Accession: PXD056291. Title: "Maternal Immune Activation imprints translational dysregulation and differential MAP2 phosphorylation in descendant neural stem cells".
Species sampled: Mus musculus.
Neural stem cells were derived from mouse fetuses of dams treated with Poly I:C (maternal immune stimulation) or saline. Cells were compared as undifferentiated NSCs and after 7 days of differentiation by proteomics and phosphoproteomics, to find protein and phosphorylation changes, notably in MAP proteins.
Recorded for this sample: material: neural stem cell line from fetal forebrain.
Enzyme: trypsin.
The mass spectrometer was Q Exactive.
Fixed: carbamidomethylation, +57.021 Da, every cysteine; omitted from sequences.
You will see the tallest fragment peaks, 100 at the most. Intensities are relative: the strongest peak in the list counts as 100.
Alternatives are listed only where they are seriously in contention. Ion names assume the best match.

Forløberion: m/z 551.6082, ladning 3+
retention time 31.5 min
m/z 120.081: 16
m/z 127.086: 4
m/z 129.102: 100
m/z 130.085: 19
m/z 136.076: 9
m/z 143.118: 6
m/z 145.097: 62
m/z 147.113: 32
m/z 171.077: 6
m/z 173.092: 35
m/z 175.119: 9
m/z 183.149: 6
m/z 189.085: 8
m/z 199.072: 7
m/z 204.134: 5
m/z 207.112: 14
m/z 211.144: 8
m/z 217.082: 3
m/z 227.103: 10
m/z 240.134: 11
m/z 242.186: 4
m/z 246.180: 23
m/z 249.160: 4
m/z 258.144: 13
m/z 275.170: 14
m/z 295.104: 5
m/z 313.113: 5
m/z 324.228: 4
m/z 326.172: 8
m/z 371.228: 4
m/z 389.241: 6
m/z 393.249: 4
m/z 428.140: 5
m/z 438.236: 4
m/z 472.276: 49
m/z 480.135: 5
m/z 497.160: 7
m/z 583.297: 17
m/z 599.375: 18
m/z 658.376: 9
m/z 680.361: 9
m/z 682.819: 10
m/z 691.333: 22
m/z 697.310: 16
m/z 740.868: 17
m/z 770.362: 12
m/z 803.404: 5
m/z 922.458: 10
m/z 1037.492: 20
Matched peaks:
147.113 y1 +K
246.180 y2 +V
393.249 y3 +F
680.361 y6 +EGT
922.458 y8 +NQ
1037.492 y9 +D
583.297 y10++ +K
691.333 y12++ +SE
740.868 y13++ +V
173.092 b2 +TA
129.102 y1-H2O
130.085 y1-NH3
682.819 y12-NH3++
145.097 a2
189.085 int SE-CO
199.072 int SE-H2O
217.082 int SE
240.134 int EK-H2O
258.144 int EK
120.081 immonium F
Best hit: TAVSEKDNQEGTFVK, very strong
Modifications: none; Formula: C70H113N19O27; Bond coverage: 9 of 14; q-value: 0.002; Protein: Bleomycin hydrolase (Blmh, Q8R016); Location: 377-391; Species: Mus musculus